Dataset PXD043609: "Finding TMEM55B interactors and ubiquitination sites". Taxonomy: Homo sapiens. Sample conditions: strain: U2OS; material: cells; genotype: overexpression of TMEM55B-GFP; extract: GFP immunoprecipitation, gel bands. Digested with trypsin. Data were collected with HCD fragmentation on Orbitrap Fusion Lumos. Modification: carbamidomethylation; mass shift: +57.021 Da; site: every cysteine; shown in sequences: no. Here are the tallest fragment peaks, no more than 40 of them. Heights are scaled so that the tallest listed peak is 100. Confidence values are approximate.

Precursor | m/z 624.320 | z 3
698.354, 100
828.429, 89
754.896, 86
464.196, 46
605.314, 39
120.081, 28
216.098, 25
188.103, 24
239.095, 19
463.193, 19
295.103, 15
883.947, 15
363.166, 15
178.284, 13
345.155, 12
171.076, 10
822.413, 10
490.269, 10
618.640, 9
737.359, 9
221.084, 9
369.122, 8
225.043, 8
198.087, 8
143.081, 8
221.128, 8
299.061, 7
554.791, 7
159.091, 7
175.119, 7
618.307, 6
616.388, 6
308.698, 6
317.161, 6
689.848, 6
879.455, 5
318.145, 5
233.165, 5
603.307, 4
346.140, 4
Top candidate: NTFLWTEFTDRTLAR [0.99]
Modifications: none
Cleavages seen: 8 of 14
Taxon: Homo sapiens
Precursor neutral mass: 1869.938 Da
Order not fixed by the main ion series: N1-T2, F8-D10, R11-A14
Matched peaks: y11 2+ at 698.354, y13 2+ at 828.429, y12 2+ at 754.896, y10 2+ at 605.314, Imm-F at 120.081, b2 at 216.098, a2 at 188.103, b3 at 363.166, b3-H2O at 345.155, y8 2+ at 490.269, prec-NH3 3+ at 618.640, b2-H2O at 198.087, y9 2+ at 554.791, Imm-W at 159.091, y1 at 175.119, y5 at 616.388, y5 2+ at 308.698, b3-NH3 at 346.140